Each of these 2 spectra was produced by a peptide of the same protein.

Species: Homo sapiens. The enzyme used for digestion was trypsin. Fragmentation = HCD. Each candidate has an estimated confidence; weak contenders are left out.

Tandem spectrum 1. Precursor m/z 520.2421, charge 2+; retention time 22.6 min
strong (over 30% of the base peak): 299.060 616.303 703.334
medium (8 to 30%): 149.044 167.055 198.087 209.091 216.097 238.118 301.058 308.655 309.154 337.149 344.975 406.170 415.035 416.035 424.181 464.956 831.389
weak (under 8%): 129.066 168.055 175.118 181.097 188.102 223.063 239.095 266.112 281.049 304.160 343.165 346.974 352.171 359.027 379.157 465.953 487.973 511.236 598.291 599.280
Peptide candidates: {"(pyro)-QPGASPSQER": 0.99}
Marked peaks: 129.066 (internal GA), 175.118 (y_1), 181.097 (a_2), 188.102 (internal SQ-CO), 198.087 (internal SQ-H2O), 209.091 (b_2), 216.097 (internal SQ), 238.118 (a_3), 266.112 (b_3), 304.160 (y_2), 308.655 (y_5^2+), 309.154 (a_4), 337.149 (b_4), 343.165 (y_6-H2O^2+), 352.171 (y_6^2+), 406.170 (b_5-H2O), 424.181 (b_5), 511.236 (precursor-H2O^2+), 598.291 (y_5-H2O), 599.280 (y_5-NH3), 616.303 (y_5), 703.334 (y_6), 831.389 (y_8)

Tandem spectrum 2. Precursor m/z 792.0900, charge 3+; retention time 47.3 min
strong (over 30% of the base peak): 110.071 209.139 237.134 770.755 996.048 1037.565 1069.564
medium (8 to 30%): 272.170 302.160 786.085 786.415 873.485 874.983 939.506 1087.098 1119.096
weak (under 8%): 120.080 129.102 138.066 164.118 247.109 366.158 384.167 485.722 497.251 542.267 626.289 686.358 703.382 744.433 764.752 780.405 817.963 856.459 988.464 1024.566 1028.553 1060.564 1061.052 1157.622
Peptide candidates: {"HVM(ox)LENFTLVTSLGLSTSRPR": 0.99}
Marked peaks: 110.071 (immonium H), 120.080 (immonium F), 209.139 (a_2), 237.134 (b_2), 247.109 (internal VM(ox)), 272.170 (y_2), 366.158 (b_3-H2O), 384.167 (b_3), 485.722 (b_8-H2O^2+), 497.251 (b_4), 542.267 (b_9-H2O^2+), 626.289 (b_5), 686.358 (y_6-NH3), 703.382 (y_6), 744.433 (y_14^2+), 770.755 (precursor-CH4SO^3+), 786.085 (precursor-H2O^3+), 786.415 (precursor-NH3^3+), 817.963 (y_15^2+), 856.459 (y_8-NH3), 873.485 (y_8), 874.983 (y_16^2+), 939.506 (y_17^2+), 996.048 (y_18^2+), 1037.565 (y_19-CH4SO^2+), 1060.564 (y_19-H2O^2+), 1061.052 (y_19-NH3^2+), 1069.564 (y_19^2+), 1087.098 (y_20-CH4SO^2+), 1119.096 (y_20^2+), 1157.622 (y_11-NH3)

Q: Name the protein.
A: Zinc finger protein 324B (ZNF324B, Q6AW86).

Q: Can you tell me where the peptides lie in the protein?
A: HVMLENFTLVTSLGLSTSRPR (28-48), QPGASPSQER (125-134).

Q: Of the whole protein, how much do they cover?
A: The peptides include 31 of the 544 residues of the protein (6%).